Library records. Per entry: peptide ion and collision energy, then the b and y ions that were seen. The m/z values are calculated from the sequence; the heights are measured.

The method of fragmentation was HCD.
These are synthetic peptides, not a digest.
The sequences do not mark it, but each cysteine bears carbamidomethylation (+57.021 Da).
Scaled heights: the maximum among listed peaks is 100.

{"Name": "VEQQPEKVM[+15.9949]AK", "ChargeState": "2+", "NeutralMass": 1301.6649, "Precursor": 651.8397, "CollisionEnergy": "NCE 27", "msms": [[818.444, 100.0, "y7"], [537.784, 48.9, "y9^2"], [357.177, 26.3, "b3"], [602.306, 24.4, "y10^2"], [485.235, 23.8, "b4"], [229.118, 17.2, "b2"], [946.503, 15.4, "y8"], [464.254, 10.9, "y4"], [938.494, 9.2, "b8"], [365.185, 9.2, "y3"], [592.349, 5.4, "y5"], [1085.530, 4.8, "b9"], [218.150, 4.4, "y2"], [1074.561, 3.7, "y9"], [147.113, 3.3, "y1"]]}

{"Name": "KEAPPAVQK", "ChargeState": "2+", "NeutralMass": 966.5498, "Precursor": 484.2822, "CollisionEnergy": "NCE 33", "msms": [[639.382, 100.0, "y6"], [710.420, 58.2, "y7"], [147.113, 34.6, "y1"], [258.145, 34.3, "b2"], [839.462, 31.4, "y8"], [594.325, 27.8, "b6"], [542.330, 24.0, "y5"], [275.171, 17.7, "y2"], [329.182, 17.1, "b3"], [693.393, 16.5, "b7"], [821.452, 11.5, "b8"], [374.240, 10.5, "y3"]]}

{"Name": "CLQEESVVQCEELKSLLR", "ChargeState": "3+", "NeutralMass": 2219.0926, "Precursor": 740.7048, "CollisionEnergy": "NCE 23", "msms": [[973.996, 100.0, "y16^2"], [909.967, 68.3, "y15^2"], [274.122, 45.9, "b2"], [780.924, 41.6, "y13^2"], [845.446, 40.5, "y14^2"], [402.181, 24.7, "b3"], [687.874, 23.2, "y11^2"], [737.408, 14.1, "y12^2"], [638.340, 12.3, "y10^2"], [531.223, 12.2, "b4"], [660.266, 8.4, "b5"], [1030.538, 5.8, "y17^2"], [574.311, 5.1, "y9^2"], [488.319, 4.1, "y4"], [175.119, 3.5, "y1"], [945.435, 2.6, "b8"], [747.298, 2.5, "b6"], [1147.614, 2.4, "y9"], [1275.673, 2.2, "y10"], [729.498, 0.9, "y6"], [1374.741, 0.9, "y11"], [616.414, 0.7, "y5"], [429.774, 0.7, "y7^2"], [494.295, 0.6, "y8^2"]]}

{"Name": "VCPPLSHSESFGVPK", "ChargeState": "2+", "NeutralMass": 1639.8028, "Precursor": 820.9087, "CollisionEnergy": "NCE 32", "msms": [[691.359, 100.0, "y13^2"], [244.166, 65.4, "y2"], [1381.711, 22.1, "y13"], [260.106, 15.9, "b2"], [642.833, 12.3, "y12^2"], [1284.658, 9.0, "y12"], [147.113, 6.8, "y1"], [1074.521, 5.7, "y10"], [850.430, 5.5, "y8"], [1298.583, 5.4, "b12"], [987.489, 4.0, "y9"], [634.356, 3.7, "y6"], [1397.652, 3.7, "b13"], [771.375, 3.4, "y14^2"], [1007.461, 2.2, "b9"], [537.764, 2.2, "y10^2"], [343.234, 1.8, "y3"]]}

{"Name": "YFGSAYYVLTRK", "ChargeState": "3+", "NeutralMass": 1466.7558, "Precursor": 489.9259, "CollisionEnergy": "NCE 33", "msms": [[147.113, 100.0, "y1"], [779.477, 82.5, "y6"], [517.346, 78.4, "y4"], [616.414, 73.4, "y5"], [579.319, 65.2, "y10^2"], [942.541, 34.4, "y7"], [404.262, 31.6, "y3"], [390.242, 30.9, "y6^2"], [652.854, 28.1, "y11^2"], [507.293, 26.7, "y8^2"], [311.139, 17.1, "b2"], [471.774, 16.9, "y7^2"], [303.214, 12.9, "y2"]]}

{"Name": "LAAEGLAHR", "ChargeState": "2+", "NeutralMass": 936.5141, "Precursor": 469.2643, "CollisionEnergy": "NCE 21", "msms": [[377.204, 100.0, "y7^2"], [753.400, 75.2, "y7"], [185.128, 61.4, "b2"], [553.320, 56.1, "y5"], [412.722, 54.3, "y8^2"], [682.363, 33.1, "y6"], [383.215, 25.0, "y3"], [256.166, 23.4, "b3"], [385.208, 17.2, "b4"], [824.437, 15.0, "y8"], [312.178, 10.9, "y2"], [175.119, 10.3, "y1"], [496.299, 9.6, "y4"], [763.410, 6.0, "b8"], [555.314, 5.6, "b6"], [341.685, 5.6, "y6^2"], [442.230, 5.3, "b5"], [626.351, 2.5, "b7"], [277.164, 2.5, "y5^2"]]}

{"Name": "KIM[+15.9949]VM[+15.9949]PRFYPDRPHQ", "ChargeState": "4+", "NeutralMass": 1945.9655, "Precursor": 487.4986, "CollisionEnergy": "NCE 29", "msms": [[147.076, 100.0, "y1"], [600.973, 76.8, "b14^3"], [606.964, 36.1, "y14^3"], [569.269, 16.3, "y13^3"], [779.883, 10.1, "y12^2"], [269.148, 7.7, "y4^2"], [749.369, 7.5, "y6"], [705.849, 7.2, "b11^2"], [599.809, 6.3, "b9^2"], [242.186, 6.2, "b2"], [853.401, 5.9, "y13^2"], [520.258, 5.2, "y12^3"], [730.349, 5.2, "y11^2"], [375.188, 3.6, "y6^2"], [537.289, 3.4, "y4"], [381.188, 3.1, "y3"], [518.278, 2.9, "b8^2"], [284.135, 2.7, "y2"], [522.935, 2.7, "b12^3"], [555.286, 2.1, "b13^3"], [635.326, 1.6, "b5"], [456.720, 1.5, "y7^2"], [438.223, 1.3, "y10^3"], [444.743, 1.1, "b7^2"], [389.222, 1.0, "b3"], [195.114, 0.8, "b3^2"]]}

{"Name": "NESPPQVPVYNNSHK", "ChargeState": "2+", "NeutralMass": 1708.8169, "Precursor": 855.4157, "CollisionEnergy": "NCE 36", "msms": [[958.474, 100.0, "y8"], [690.357, 35.8, "y12^2"], [244.093, 27.0, "b2"], [1282.654, 20.6, "y11"], [762.353, 16.2, "y6"], [284.172, 10.8, "y2"], [331.125, 9.7, "b3"], [599.290, 9.7, "y5"], [1379.707, 8.6, "y12"], [641.831, 8.5, "y11^2"], [1057.542, 5.9, "y9"], [371.204, 5.0, "y3"]]}

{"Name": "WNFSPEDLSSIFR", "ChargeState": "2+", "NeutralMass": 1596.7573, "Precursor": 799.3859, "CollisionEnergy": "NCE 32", "msms": [[1063.542, 100.0, "y9"], [301.130, 33.2, "b2"], [722.420, 21.2, "y6"], [1150.574, 20.3, "y10"], [1297.642, 20.2, "y11"], [532.275, 19.4, "y9^2"], [837.446, 16.6, "y7"], [609.336, 11.2, "y5"], [448.198, 10.7, "b3"], [175.119, 6.7, "y1"], [966.489, 6.4, "y8"], [522.303, 5.2, "y4"], [1411.685, 4.6, "y12"], [322.187, 3.6, "y2"], [535.230, 3.3, "b4"], [435.271, 1.5, "y3"], [649.325, 1.0, "y11^2"], [1423.653, 0.8, "b12"], [575.791, 0.7, "y10^2"]]}